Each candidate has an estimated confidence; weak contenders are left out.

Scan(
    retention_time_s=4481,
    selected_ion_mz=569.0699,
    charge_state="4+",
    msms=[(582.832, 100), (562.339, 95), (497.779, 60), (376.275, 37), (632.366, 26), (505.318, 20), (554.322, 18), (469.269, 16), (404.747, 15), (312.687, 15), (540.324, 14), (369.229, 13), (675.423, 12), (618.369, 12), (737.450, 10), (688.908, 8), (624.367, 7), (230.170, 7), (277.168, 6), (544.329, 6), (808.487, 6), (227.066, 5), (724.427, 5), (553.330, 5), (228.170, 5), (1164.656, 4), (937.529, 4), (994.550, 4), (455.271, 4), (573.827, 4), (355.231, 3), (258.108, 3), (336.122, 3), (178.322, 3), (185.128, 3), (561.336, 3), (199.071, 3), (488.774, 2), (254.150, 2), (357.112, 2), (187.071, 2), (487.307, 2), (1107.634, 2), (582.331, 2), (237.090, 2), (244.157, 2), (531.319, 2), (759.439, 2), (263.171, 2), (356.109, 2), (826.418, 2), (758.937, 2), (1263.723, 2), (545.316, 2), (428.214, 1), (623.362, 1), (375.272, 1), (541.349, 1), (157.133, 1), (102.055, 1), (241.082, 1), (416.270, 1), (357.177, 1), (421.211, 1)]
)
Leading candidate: (+229.16)-VSHALAEGLGVIAC(+47.98)IGEK(+229.16) (0.90)
Modifications: a TMT 6/10/11-plex tag on the N-terminus, trioxidation on C14 and a TMT 6/10/11-plex tag on K18; Elemental formula: C93[13C]8H171N23[15N]2O31S; Mass error: +0.1 ppm; Intensity explained: 88%; Observed mass: 2272.250 Da
Peaks accounted for: 102.055 = immonium E, 157.133 = internal AL-28, 185.128 = internal AL, 187.071 = internal EG, 230.170 = cleaved tag, 244.157 = y2-18(2+), 258.108 = internal AEG, 277.168 = b3(2+), 312.687 = b4(2+), 336.122 = internal IAC(+47.98), 357.177 = internal EGLG, 369.229 = b5(2+), 376.275 = y1, 404.747 = b6(2+), 416.270 = b2, 469.269 = b7(2+), 487.307 = y2-18, 488.774 = b8-18(2+), 497.779 = b8(2+), 505.318 = y2, 544.329 = y3-18, 545.316 = y3-17, 553.330 = b3, 554.322 = b9(2+), 562.339 = y3, 573.827 = b10-18(2+), 582.832 = b10(2+), 623.362 = b11-18(2+), 624.367 = b4, 632.366 = b11(2+), 675.423 = y4, 688.908 = b12(2+), 724.427 = b13(2+), 737.450 = b5, 808.487 = b6, 826.418 = y5, 937.529 = b7, 994.550 = b8, 1107.634 = b9, 1164.656 = b10, 1263.723 = b11

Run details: The sample is from Mus musculus. Conditions of this sample: strain: C57BL/6J; material: quadriceps muscle; extract: TiO2 phosphopeptide enrichment (acetyl-lysine flow-through); sex: female; mixed groups: young, aged, aged + Corylin, pooled reference. Cleavage enzyme: trypsin. Instrument: Orbitrap Fusion Lumos.